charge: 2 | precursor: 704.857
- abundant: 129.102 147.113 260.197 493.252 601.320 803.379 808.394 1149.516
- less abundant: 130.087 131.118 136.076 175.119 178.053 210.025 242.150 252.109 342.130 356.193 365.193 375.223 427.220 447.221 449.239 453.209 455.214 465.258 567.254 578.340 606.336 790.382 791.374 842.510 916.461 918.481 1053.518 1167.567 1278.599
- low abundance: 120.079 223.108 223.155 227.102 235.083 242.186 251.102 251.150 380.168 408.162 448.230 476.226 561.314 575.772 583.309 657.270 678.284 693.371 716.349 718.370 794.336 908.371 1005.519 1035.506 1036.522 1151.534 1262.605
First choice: IQNHISDPEDLK (confidence 99%)
Modified residues: none
Formula: C60H97N17O22
Calculated monoisotopic mass: 1407.6994 Da
Intensity explained: 80%
Cleavages seen: 9 of 11
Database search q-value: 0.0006
Source protein: Nitric-oxide reductase (MELA_02433, A0A564ZL32)
Protein positions: 192-203
Taxon: Candidatus Methylomirabilis
Observed mass: 1407.699 Da
Order not fixed by the main ion series: I1-Q2, P8-E9
Matched peaks:
  601.320 y(5)
  808.394 b(7)
  260.197 y(2)
  803.379 y(7)
  147.113 y(1)
  1149.516 b(10)
  493.252 b(4)
  129.102 y(1)-H2O
  342.130 int. DPE
  606.336 b(5)
  1167.567 y(10)
  916.461 y(8)
  465.258 a(4)
  130.087 y(1)-NH3
  242.150 b(2)
  375.223 y(3)
  252.109 int. NH
  1053.518 y(9)
  578.340 a(5)
  455.214 int. PEDL
  365.193 int. NHI
  453.209 int. HISD
  791.374 b(7)-NH3
  356.193 b(3)
  1278.599 y(11)-NH3
  790.382 b(7)-H2O
  1035.506 y(9)-H2O
  242.186 y(2)-H2O
  476.226 b(4)-NH3
  583.309 y(5)-H2O
  251.150 int. HI
  693.371 b(6)
  227.102 int. PE
  223.155 int. HI-CO
  380.168 int. QNH
  1262.605 b(11)
  575.772 y(10)-NH3++
  716.349 y(6)

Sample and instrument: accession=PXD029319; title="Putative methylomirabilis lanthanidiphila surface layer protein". Organism of origin: Candidatus Methylomirabilis lanthanidiphila. Sample details: material: enriched S-layer patches from bioreactor enrichment culture; medium: nitrite mineral medium with methane; extract: S-layer enrichment (SDS boiling, ultracentrifugation). Enzyme: trypsin. The data come from Q Exactive.